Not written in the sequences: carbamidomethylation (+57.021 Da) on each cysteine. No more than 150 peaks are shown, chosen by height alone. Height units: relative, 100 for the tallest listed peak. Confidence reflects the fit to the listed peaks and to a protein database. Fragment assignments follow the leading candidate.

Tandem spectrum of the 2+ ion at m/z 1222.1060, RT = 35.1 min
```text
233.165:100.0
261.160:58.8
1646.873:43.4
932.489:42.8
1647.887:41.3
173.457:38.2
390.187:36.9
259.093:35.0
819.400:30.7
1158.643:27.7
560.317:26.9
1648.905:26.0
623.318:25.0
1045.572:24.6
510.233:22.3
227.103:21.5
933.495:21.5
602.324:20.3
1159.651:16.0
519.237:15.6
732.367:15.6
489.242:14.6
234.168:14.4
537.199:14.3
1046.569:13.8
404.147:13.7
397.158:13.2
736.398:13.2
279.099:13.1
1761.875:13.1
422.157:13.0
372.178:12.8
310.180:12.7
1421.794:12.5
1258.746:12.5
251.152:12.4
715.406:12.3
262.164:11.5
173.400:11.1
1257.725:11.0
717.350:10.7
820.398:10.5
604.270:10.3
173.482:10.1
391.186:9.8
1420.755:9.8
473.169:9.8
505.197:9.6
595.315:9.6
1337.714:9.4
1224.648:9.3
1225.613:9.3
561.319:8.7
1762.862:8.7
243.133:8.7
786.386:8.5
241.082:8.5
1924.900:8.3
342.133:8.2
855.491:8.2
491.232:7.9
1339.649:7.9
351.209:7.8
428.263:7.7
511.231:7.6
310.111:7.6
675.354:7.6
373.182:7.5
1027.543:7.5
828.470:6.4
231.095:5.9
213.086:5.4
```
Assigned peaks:
mz,ion
310.180,y(2)
560.317,y(4)
675.354,y(5)
732.367,y(6)
819.400,y(7)
932.489,y(8)
1045.572,y(9)
1158.643,y(10)
1257.725,y(11)
1646.873,y(14)
1761.875,y(15)
261.160,b(2)
519.237,b(4)
1027.543,y(9)-H2O
233.165,a(2)
213.086,internal DP
227.103,internal PE
241.082,internal EE-H2O
243.133,internal IE
251.152,internal HI
259.093,internal EE
279.099,internal YD
372.178,internal IEE
404.147,internal EEY-H2O
422.157,internal EEY
505.197,internal EYDP
715.406,internal PEYVLI
234.168,a(2) iso1
262.164,b(2) iso1
561.319,y(4) iso1
820.398,y(7) iso1
933.495,y(8) iso1
1046.569,y(9) iso1
1159.651,y(10) iso1
1647.887,y(14) iso1
Putative peptide: FIEEYDPEYVLILSGDHIYK
Estimated confidence: 99%
Molecular formula: C116H167N23O35 | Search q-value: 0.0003 | From protein: Glucose-1-phosphate adenylyltransferase (glgC, Q8RF63) | Location: 116-135 | Order taken from the database: F1-I2, P7-Y9, H17-I18, Y19-K20

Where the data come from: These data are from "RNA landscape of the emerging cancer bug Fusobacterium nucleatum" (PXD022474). The sample was obtained from Fusobacterium nucleatum subsp. nucleatum ATCC 23726. Proteins alkylated, acetone precipitated and trypsin digested; peptides desalted and analysed by nano LC-MS/MS on an Orbitrap Fusion with PicoView ion source. Sample conditions: strain: ATCC 23726. Enzyme: trypsin. MS instrument: Orbitrap Fusion | fragmentation: HCD.